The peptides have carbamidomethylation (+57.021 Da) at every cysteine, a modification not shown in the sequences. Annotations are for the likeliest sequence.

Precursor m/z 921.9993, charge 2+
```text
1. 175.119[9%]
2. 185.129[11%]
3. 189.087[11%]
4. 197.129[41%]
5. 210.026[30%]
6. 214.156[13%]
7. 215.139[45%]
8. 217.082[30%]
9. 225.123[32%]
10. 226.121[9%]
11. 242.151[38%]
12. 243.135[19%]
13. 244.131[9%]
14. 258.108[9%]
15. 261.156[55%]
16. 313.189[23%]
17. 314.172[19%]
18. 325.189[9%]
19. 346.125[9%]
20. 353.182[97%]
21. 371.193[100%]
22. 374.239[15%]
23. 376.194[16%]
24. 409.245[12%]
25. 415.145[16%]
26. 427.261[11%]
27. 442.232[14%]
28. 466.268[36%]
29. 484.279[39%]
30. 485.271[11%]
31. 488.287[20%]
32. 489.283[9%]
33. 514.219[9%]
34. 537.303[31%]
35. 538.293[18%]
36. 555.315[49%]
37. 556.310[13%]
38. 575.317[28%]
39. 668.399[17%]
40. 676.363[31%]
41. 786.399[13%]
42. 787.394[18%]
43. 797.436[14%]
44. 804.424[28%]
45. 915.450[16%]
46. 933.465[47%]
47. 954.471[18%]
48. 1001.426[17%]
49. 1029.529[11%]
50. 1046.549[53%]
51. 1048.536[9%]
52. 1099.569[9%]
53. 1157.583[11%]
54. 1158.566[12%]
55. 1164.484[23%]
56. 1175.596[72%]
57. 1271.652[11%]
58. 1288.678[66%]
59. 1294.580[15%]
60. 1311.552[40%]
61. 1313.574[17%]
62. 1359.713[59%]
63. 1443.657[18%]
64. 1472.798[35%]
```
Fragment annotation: 261.156 y(2) | 374.239 y(3) | 488.287 y(4) | 575.317 y(5) | 676.363 y(6) | 804.424 y(7) | 933.465 y(8) | 1046.549 y(9) | 1175.596 y(10) | 1288.678 y(11) | 1359.713 y(12) | 1472.798 y(13) | 243.135 b(2) | 371.193 b(3) | 484.279 b(4) | 555.315 b(5) | 668.399 b(6) | 797.436 b(7) | 244.131 y(2)-NH3 | 787.394 y(7)-NH3 | 915.450 y(8)-H2O | 1029.529 y(9)-NH3 | 1157.583 y(10)-H2O | 1158.566 y(10)-NH3 | 1271.652 y(11)-NH3 | 225.123 b(2)-H2O | 353.182 b(3)-H2O | 466.268 b(4)-H2O | 537.303 b(5)-H2O | 538.293 b(5)-NH3 | 215.139 a(2) | 185.129 int(LA) | 189.087 int(TS) | 214.156 int(IQ-CO) | 242.151 int(IQ) | 258.108 int(EQ) | 313.189 int(QLA) | 314.172 int(ALE)
First choice: EIQLALELEQTSNINK
P(correct): 0.99
Mods: none
Molecular formula: C79H135N21O29
Precursor mass error: +5.7 ppm
Share of listed intensity explained: 74%
Backbone bonds with an ion: 13 of 15
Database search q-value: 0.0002
Order not fixed by the main ion series: E1-I2, N15-K16

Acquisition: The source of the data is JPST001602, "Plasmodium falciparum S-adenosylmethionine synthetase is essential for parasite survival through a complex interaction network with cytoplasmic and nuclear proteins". Conditions of this sample: organism: Plasmodium falciparum; strain: NF54; extract: streptavidin pull-down of biotinylated proteins; method: nanoLC-MS/MS Orbitrap Exploris 480 DDA positive mode. Enzyme: trypsin. Fragmentation type: HCD.